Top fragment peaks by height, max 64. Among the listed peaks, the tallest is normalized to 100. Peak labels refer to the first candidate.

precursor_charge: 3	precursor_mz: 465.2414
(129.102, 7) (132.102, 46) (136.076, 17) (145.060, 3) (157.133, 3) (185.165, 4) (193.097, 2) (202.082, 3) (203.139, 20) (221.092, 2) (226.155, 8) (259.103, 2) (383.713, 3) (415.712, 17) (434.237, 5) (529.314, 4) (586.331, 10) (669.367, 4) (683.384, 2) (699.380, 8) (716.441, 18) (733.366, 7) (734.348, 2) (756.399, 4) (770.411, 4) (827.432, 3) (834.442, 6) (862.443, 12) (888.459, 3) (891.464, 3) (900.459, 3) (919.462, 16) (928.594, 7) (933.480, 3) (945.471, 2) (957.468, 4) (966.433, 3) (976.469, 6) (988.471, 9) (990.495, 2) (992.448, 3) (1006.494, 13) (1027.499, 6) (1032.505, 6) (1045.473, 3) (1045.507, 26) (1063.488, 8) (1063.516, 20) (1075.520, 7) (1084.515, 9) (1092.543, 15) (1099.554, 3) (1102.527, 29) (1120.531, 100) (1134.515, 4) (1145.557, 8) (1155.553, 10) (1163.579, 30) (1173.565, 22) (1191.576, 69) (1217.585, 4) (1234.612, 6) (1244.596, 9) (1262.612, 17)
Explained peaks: 132.102 y1 +L | 203.139 y2 +A | 226.155 b2 +KP | 699.380 b8 | 862.443 b9 +Y | 919.462 b10 +G | 1006.494 b11 +S | 1063.516 b12 +G | 1120.531 b13 +G | 1191.576 b14 +A | 1262.612 b15 +A | 734.348 y9-H2O | 1045.507 b12-H2O | 1102.527 b13-H2O | 1173.565 b14-H2O | 1244.596 b15-H2O | 834.442 a9 | 891.464 a10 | 1092.543 a13 | 1163.579 a14 | 1234.612 a15 | 145.060 int(GS) | 193.097 int(GY-CO) | 202.082 int(SGG) | 221.092 int(GY) | 259.103 int(GSGG) | 136.076 Imm-Y
Match: KPKGSSGGYGSGGAAL
Confidence: 99%
Not ruled out: none close
Share of listed intensity explained: 71%
Backbone bonds with an ion: 9 of 15
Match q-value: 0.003
Protein's organism: Homo sapiens
Observed mass: 1392.702 Da
Residues the ladder does not order: K1-P2, K3-G8

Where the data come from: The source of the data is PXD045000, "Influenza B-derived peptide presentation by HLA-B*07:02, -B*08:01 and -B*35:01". Organism(s): Homo sapiens. Cryomilled cell lysis, HLA-I immunoaffinity purification with W6/32, acid elution, RP-HPLC fractionation pooled into 9 pools, iRT peptides spiked; DDA LC-MS/MS on Q Exactive Plus. Experimental condition: strain: C1R.B*07:02; material: B-lymphoblastoid cells; genotype: transfected with HLA-B*07:02; treatment: uninfected; extract: HLA class I peptides immunopurified with W6/32 antibody; fraction: pool 8. Undigested sample; no protease applied.